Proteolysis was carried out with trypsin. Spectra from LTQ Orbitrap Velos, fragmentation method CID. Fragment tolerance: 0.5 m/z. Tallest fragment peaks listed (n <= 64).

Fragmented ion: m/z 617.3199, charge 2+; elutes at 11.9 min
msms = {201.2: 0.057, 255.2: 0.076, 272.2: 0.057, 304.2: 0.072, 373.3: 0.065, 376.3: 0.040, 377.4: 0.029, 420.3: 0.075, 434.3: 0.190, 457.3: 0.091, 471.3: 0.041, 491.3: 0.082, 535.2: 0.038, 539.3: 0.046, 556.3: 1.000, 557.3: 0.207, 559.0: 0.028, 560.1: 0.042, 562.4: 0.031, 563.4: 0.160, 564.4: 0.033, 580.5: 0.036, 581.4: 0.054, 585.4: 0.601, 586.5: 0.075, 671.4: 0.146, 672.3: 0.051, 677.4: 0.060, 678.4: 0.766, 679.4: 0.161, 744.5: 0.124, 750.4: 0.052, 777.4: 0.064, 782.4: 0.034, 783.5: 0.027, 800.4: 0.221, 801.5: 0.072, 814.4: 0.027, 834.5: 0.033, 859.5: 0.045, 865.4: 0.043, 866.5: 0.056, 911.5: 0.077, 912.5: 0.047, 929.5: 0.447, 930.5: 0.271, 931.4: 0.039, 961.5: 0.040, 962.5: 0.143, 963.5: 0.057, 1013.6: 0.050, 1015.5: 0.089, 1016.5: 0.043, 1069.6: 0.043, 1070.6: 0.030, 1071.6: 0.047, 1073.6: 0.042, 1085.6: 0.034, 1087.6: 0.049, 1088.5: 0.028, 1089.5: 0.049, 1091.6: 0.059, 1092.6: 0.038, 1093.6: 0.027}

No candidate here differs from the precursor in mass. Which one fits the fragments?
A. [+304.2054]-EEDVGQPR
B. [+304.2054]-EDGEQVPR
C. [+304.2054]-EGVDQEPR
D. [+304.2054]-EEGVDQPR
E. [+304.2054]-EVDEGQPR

Choose A, [+304.2054]-EEDVGQPR. Compare the matched b and y ions: 11 for A, 4 for B, 5 for C, 7 for D and 8 for E.

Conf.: 0.99
Assignments:
272.2,y2+
457.3,y4+
556.3,y5+
671.4,y6+
800.4,y7+
434.3,b1+
563.4,b2+
678.4,b3+
777.4,b4+
834.5,b5+
962.5,b6+
255.2,y2-NH3+
539.3,y5-NH3+
782.4,y7-H2O+
557.3,y5+ M+1
564.4,b2+ M+1
672.3,y6+ M+1
679.4,b3+ M+1
801.5,y7+ M+1
963.5,b6+ M+1